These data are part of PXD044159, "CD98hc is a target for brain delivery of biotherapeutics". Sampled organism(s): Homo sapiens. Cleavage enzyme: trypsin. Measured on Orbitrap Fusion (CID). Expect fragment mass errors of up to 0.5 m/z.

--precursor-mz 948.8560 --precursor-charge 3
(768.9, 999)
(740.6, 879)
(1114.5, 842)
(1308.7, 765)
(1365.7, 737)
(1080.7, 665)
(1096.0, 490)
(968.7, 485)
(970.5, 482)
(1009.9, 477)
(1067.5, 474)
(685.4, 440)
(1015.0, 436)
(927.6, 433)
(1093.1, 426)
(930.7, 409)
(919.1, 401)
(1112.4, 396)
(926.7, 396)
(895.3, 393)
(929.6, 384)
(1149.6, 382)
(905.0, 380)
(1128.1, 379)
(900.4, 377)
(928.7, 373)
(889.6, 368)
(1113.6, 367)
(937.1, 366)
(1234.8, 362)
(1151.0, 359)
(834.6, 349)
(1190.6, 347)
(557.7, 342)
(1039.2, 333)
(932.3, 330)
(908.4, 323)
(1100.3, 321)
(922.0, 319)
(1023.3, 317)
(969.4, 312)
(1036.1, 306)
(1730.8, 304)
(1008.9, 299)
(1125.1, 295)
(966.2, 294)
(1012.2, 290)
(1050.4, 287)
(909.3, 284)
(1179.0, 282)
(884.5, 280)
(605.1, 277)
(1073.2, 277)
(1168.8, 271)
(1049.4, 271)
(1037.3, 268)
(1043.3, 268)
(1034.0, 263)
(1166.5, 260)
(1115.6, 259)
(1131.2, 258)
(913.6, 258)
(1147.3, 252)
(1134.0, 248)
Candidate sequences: {"[TMT6plex]-GEVGLP[Oxidation]GLSGPVGPPGNPGANGLTGAK[TMT6plex]": "very weak, 35%"}
Measured neutral mass: 2843.546 Da
Explained peaks: 557.7: y10^2+ | 685.4: b5 | 740.6: y14^2+ | 768.9: y15^2+ | 889.6: y7 | 895.3: y18^2+ | 1080.7: y22^2+ | 1114.5: y10 | 1115.6: y10 M+1 | 1190.6: b25-H2O^2+ | 1308.7: b12 | 1365.7: b13